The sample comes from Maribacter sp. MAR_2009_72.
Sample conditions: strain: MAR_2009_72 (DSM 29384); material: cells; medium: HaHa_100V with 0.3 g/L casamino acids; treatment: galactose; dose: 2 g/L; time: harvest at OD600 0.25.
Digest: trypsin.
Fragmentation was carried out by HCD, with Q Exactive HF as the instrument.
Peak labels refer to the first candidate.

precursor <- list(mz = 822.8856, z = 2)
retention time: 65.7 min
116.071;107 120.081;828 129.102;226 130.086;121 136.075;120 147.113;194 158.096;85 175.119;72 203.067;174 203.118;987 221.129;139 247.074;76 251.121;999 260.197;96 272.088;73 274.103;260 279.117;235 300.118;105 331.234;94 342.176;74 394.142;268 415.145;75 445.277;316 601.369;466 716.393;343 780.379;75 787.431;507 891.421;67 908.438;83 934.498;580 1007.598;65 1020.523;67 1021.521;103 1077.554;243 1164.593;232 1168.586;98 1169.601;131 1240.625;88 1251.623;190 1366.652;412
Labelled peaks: 147.113 y1 +K; 260.197 y2 +L; 331.234 y3 +A; 445.277 y4 +N; 601.369 y6 +GV; 716.393 y7 +D; 787.431 y8 +A; 934.498 y9 +F; 1077.554 y10 +E(me); 1164.593 y11 +S; 1251.623 y12 +S; 1366.652 y13 +D; 279.117 b2 +FM; 394.142 b3 +D; 129.102 y1-H2O; 130.086 y1-NH3; 251.121 a2; 203.067 internal-DS; 247.074 internal-MD; 342.176 internal-GVNA; 120.081 Imm-F
Peptide: FMDSSE(me)FADGVNALK (high, 90%)
Elemental formula: C72H109N17O25S
Theoretical neutral mass: 1643.7501 Da
Precursor mass error: +4.0 ppm
From protein: Ketol-acid reductoisomerase (NADP(+)) (ilvC, A0A1H4R2J9)
Location: 22-36
Measured neutral mass: 1643.757 Da